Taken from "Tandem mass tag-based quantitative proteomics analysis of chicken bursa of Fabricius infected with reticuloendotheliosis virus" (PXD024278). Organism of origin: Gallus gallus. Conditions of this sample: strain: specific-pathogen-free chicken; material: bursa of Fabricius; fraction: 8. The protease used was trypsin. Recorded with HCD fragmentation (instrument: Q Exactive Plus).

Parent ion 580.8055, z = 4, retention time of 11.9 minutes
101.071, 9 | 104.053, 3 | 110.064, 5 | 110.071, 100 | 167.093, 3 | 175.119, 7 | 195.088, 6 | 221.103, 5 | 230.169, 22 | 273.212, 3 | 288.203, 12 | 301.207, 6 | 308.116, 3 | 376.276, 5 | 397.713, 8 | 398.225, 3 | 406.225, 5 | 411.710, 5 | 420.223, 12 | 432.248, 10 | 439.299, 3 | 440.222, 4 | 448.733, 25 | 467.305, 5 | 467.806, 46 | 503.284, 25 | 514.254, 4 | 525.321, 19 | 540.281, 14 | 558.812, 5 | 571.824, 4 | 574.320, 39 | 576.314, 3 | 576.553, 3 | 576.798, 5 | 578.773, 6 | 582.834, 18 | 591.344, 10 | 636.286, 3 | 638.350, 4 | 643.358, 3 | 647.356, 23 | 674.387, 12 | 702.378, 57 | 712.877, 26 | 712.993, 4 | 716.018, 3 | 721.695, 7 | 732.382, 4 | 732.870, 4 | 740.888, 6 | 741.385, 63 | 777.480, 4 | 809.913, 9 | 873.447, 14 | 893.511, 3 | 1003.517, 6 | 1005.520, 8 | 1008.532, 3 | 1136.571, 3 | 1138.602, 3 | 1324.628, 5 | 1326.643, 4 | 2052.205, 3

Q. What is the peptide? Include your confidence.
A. (tmt)-AMAAQHGMEDDGSGK(tmt)K(tmt)
Conf.: 0.99
Lower-ranked matches: none found

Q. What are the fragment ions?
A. 101.07 [imm Q], 104.05 [imm M], 110.07 [imm H], 167.09 [HG-CO internal], 195.09 [HG internal], 230.17 [cleaved tag], 273.21 [a1], 301.21 [b1], 376.28 [y1], 411.71 [b6-NH3^2], 420.22 [b6^2], 432.25 [b2], 439.30 [y4^2], 440.22 [b7-NH3^2], 448.73 [b7^2], 467.81 [y5^2], 503.28 [b3], 514.25 [b8^2], 525.32 [y6^2], 540.28 [y11^3], 574.32 [b4], 576.55 [parent-NH3^4], 578.77 [b9^2], 582.83 [y7^2], 636.29 [b10^2], 638.35 [y8-H2O^2], 647.36 [y8^2], 674.39 [a5], 702.38 [b5], 712.88 [y9^2], 732.38 [y10-H2O^2], 732.87 [y10-NH3^2], 741.39 [y10^2], 809.91 [y11^2]

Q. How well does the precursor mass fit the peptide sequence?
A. The m/z calculates to 580.8053, so the error is +0.4 ppm.

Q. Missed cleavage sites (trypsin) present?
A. Yes, 1: after K15.

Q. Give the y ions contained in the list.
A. y1, y4, y5, y6, y7, y8, y9, y10 and y11.

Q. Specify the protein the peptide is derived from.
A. Gelsolin (GSN, O93510), residues 428 to 443.